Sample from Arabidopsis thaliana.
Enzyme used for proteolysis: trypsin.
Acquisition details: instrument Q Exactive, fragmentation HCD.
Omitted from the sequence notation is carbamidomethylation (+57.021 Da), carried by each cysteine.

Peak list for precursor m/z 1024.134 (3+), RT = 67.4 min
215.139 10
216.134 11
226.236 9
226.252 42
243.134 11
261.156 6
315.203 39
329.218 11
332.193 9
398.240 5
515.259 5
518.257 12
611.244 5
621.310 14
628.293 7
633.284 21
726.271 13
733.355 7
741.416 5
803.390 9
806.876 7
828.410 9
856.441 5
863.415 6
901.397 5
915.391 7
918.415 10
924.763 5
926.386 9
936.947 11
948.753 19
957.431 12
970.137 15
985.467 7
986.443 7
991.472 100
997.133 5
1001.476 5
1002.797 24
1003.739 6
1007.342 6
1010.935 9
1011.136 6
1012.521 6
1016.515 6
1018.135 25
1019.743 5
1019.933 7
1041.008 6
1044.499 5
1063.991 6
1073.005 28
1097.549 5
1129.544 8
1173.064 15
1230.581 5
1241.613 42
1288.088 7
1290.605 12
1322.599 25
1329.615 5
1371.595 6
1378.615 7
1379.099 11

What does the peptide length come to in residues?
Length: 28 residues.

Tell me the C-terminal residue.
K (lysine).

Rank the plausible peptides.
LSKS(ph)DDSLGSQFLM(ox)SHPQASTGQQEPAK (95%)

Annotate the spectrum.
991.472 [prec-H3PO4+++], 1241.613 [y12], 315.203 [y3], 1073.005 [y20++], 1018.135 [prec-H2O+++], 1322.599 [y25-H3PO4++], 1002.797 [prec-CH4SO+++], 1173.064 [y22++], 621.310 [y12++], 726.271 [b6], 957.431 [y26+++], 329.218 [b3], 936.947 [y17++], 216.134 [internal-SK], 926.386 [b8], 828.410 [b8-H3PO4], 1129.544 [y21++], 806.876 [y15++], 986.443 [y27+++], 628.293 [b6-H3PO4], 733.355 [y14++], 915.391 [b16++], 1288.088 [y24++], 1371.595 [y25++], 863.415 [y16++], 1041.008 [y20-CH4SO++], 1063.991 [y20-H2O++], 1230.581 [y23++], 1044.499 [y19++], 611.244 [b5], 1097.549 [y21-CH4SO++], 398.240 [b4-H3PO4], 1329.615 [b25-H3PO4++]